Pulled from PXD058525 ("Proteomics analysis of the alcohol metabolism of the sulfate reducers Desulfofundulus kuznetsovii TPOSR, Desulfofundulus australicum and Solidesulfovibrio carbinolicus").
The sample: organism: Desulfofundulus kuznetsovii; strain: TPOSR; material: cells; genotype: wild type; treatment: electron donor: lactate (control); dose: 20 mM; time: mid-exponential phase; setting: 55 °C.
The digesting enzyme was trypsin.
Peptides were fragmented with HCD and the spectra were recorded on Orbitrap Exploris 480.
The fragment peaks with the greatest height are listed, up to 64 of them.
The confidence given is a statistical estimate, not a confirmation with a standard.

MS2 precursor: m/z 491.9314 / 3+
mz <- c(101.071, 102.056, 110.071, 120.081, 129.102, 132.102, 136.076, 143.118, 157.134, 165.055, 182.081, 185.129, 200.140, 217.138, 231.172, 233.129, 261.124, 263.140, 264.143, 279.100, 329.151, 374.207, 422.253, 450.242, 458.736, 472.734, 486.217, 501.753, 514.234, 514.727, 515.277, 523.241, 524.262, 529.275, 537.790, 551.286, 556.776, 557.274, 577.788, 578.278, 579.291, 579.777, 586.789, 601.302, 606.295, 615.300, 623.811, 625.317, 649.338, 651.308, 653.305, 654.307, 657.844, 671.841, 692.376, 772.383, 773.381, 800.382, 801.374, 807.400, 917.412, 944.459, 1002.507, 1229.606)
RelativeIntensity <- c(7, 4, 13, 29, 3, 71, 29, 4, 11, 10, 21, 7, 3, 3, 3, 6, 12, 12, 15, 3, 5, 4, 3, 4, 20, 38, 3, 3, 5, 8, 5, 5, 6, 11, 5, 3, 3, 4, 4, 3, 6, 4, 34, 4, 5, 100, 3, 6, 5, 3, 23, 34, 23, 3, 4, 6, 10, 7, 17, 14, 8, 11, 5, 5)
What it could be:
1) ALQHEIDHLDGIL - 99%
Precursor error: +6.8 ppm
Specificity: one end was not made by the enzyme
Fragment matches:
132.102	y1
185.129	b2
450.242	b4
579.291	b5
692.376	b6
807.400	b7
944.459	b8
472.734	b8++
529.275	b9++
586.789	b10++
615.300	b11++
671.841	b12++
577.788	b10-H2O++
578.278	b10-NH3++
606.295	b11-H2O++
157.134	a2
422.253	a4
101.071	imm. Q
102.056	imm. E
110.071	imm. H